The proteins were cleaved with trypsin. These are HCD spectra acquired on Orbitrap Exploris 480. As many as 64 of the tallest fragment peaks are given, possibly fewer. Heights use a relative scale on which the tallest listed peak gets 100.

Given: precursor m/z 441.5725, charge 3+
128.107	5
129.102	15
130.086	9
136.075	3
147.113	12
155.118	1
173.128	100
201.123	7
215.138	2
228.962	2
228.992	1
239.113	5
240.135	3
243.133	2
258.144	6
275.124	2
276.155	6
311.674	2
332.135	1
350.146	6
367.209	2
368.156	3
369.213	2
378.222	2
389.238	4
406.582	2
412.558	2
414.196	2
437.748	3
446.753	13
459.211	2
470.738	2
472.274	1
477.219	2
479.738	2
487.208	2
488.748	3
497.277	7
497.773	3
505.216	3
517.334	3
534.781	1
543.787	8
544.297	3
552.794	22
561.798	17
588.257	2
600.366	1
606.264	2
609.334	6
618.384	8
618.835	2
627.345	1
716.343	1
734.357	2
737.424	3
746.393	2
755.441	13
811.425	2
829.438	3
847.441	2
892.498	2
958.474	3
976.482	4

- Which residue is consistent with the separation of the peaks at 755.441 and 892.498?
  The interval measures 137.057 and matches histidine (H), residue mass 137.059.

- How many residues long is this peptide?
  A total of 11 residues.

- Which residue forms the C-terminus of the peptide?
  The residue is lysine (K).

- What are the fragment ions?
  129.102 -> y1-18, 130.086 -> y1-17, 147.113 -> y1, 173.128 -> a2, 201.123 -> b2, 215.138 -> int. IE-28, 239.113 -> int. TH, 243.133 -> int. IE, 258.144 -> y2-18, 275.124 -> int. HH, 276.155 -> y2, 350.146 -> int. ETH-18, 367.209 -> int. HTK, 368.156 -> int. ETH, 378.222 -> y6(2+), 389.238 -> y3, 437.748 -> y7-18(2+), 446.753 -> y7(2+), 472.274 -> int. TKLE, 477.219 -> int. THHT, 497.277 -> y8(2+), 505.216 -> int. ETHH, 517.334 -> y4, 552.794 -> y9-18(2+), 561.798 -> y9(2+), 600.366 -> y5-18, 609.334 -> y10-18(2+), 618.384 -> y5, 737.424 -> y6-18, 755.441 -> y6, 892.498 -> y7

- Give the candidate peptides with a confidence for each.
  SIETHHTKLEK (high)

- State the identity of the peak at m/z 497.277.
  The ion at m/z 497.277 is y8(2+), corresponding to the last 8 residues (THHTKLEK), charge 2+.

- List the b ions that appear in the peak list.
  b2.

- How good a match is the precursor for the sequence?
  That is an error of -2.5 ppm, since the calculated m/z is 441.5736.

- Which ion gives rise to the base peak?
  Peak m/z 173.128 -> a2: the first 2 residues (SI), charge 1+, minus CO.